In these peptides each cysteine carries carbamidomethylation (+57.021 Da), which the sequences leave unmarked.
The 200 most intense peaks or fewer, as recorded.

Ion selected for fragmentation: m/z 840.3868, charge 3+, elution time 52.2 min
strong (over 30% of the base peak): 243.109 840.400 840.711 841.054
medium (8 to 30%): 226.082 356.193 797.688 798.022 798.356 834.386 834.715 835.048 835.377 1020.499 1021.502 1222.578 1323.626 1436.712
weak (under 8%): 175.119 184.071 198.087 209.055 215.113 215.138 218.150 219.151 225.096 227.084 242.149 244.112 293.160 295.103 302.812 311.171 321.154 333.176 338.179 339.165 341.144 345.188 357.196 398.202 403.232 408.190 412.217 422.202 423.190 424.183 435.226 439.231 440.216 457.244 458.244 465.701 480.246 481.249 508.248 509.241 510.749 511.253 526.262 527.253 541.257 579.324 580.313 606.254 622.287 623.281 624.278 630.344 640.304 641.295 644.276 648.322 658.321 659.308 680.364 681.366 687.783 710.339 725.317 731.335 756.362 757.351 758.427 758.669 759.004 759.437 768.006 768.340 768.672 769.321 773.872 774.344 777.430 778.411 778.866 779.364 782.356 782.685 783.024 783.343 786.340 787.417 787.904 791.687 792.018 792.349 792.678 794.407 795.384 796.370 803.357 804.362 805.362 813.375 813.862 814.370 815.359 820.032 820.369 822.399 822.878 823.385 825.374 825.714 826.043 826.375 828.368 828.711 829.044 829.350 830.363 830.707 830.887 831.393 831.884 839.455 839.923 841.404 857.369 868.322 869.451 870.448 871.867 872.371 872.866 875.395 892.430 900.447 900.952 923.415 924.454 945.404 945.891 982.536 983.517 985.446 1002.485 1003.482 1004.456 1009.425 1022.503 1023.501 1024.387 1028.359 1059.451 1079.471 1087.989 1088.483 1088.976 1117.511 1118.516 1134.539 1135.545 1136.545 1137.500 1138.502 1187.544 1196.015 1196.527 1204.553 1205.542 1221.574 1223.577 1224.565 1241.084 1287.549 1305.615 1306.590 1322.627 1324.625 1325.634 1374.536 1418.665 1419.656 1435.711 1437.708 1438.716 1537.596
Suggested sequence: TSRPENAIIYSNNEDFQVGQAK with a calcium ion in place of two protons (+37.947 Da); the site is not settled (40%)
Measured neutral mass: 2518.139 Da
Peak annotations: 218.150 y(2), 219.151 y(2) isotope, 345.188 b(3), 403.232 y(4), 435.226 b(8) 2+, 465.701 y(8) 2+, 644.276 y(11) 2+, 687.783 y(12) 2+, 756.362 b(7), 769.321 y(13) 2+, 777.430 y(7), 795.384 b(14) 2+, 834.386 p-H2O 3+, 834.715 p-NH3 3+, 835.048 p-NH3 3+ isotope, 835.377 p-NH3 3+ 2nd isotope, 869.451 b(8), 870.448 b(8) isotope, 871.867 b(15) 2+, 872.371 b(15) 2+ isotope, 872.866 b(15) 2+ 2nd isotope, 945.404 b(16) 2+, 982.536 b(9), 1009.425 b(17) 2+, 1059.451 y(9), 1079.471 y(19)-NH3 2+, 1087.989 y(19) 2+, 1088.483 y(19) 2+ isotope, 1088.976 y(19) 2+ 2nd isotope, 1287.549 y(11), 1374.536 y(12)

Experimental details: This one is from Mus musculus. Conditions of this sample: strain: C57BL/6; material: jejunum enterocytes. The protein sample was treated with trypsin for digestion. Fragmentation by HCD.